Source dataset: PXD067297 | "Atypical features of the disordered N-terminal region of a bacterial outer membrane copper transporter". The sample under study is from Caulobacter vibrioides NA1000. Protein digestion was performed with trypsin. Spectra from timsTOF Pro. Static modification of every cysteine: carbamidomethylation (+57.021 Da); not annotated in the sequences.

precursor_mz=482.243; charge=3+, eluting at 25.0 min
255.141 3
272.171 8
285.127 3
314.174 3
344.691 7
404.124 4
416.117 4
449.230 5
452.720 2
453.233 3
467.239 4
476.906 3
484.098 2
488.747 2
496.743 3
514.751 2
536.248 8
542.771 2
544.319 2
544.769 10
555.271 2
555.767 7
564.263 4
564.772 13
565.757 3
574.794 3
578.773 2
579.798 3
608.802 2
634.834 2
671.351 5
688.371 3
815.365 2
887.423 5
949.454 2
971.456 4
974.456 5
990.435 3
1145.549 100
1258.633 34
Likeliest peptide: WIGPSTDDEIRR - 0.90
Mods: none | Calculated mass: 1443.7106 Da | Explained intensity: 70% | Bonds covered: 5 of 11 | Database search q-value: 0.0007 | Source protein: Ferrochelatase (hemH, B8GW40) | Position in protein: 240-251 | Precursor neutral mass: 1443.707 Da | Stretches of unproven order: P4-S5, T6-D7, D8-R12
Fragment assignments:
688.371,y5
344.691,y5²⁺
452.720,y7²⁺
544.769,y9²⁺
1145.549,y10
1258.633,y11
671.351,y5-NH3
887.423,y7-NH3
974.456,y8-NH3
536.248,y9-NH3²⁺
564.772,y10-NH3²⁺
272.171,a2